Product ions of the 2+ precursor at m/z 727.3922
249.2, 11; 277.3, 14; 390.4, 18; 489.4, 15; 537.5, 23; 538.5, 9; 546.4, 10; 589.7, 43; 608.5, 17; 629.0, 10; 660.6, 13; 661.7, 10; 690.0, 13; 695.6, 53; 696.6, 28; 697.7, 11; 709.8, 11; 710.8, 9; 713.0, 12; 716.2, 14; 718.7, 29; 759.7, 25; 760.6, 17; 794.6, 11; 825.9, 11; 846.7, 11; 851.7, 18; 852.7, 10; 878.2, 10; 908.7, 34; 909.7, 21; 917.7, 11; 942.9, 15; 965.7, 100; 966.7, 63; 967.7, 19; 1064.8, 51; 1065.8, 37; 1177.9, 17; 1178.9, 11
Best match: YIIVGGGVSAGYAAR
Confidence: near certain
Molecular formula: C66H104N18O19
Theoretical neutral mass: 1452.7725 Da
Error: -1.8 ppm
Matched intensity: 81%
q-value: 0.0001
Residues the ladder does not order: Y1-I2, G11-R15
What each peak is: a2 249.2, b2 277.3, b3 390.4, b4 489.4, y5 537.5, y5 isotope 538.5, b5 546.4, y13²⁺ 589.7, y6 608.5, b7 660.6, y7 695.6, y7 isotope 696.6, precursor-H2O²⁺ 718.7, b8 759.7, y8 794.6, b9 846.7, y9 851.7, y9 isotope 852.7, y10 908.7, y10 isotope 909.7, b10 917.7, y11 965.7, y11 isotope 966.7, y12 1064.8, y12 isotope 1065.8, y13 1177.9, y13 isotope 1178.9

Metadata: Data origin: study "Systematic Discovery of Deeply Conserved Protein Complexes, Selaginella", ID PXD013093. Organism of origin: Selaginella moellendorffii. Cleavage enzyme: trypsin. Analysis was carried out on Orbitrap Fusion Lumos. Fragment tolerance: 0.5 m/z.